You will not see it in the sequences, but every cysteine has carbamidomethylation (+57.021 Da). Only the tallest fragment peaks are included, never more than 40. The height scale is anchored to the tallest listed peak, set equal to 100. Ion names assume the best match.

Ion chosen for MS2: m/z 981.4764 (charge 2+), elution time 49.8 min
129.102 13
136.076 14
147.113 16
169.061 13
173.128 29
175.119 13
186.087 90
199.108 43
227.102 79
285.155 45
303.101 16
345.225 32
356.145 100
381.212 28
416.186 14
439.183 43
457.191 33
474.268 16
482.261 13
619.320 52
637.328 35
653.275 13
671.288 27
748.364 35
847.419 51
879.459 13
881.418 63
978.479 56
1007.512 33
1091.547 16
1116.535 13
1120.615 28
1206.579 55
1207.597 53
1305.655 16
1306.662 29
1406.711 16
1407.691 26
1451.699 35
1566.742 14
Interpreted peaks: 147.113 [y1] | 381.212 [y3] | 482.261 [y4] | 619.320 [y5] | 748.364 [y6] | 847.419 [y7] | 978.479 [y8] | 1091.547 [y9] | 1206.579 [y10] | 1305.655 [y11] | 1406.711 [y12] | 881.418 [y15++] | 129.102 [y1-H2O] | 173.128 [a2] | 356.145 [PEE internal] | 457.191 [PEET internal] | 671.288 [PEETVD internal]
Suggested sequence: SLPEETVDLMVEHTSFK
Match confidence: 99%
Mods: none
Chemical formula: C86H136N20O30S
Calculated monoisotopic mass: 1960.9452 Da
Explained intensity: 47%
Taxon: Homo sapiens
Precursor neutral mass: 1960.938 Da

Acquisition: The sample was taken from Homo sapiens. Proteins were cut into peptides with trypsin. MS/MS fragmentation: HCD.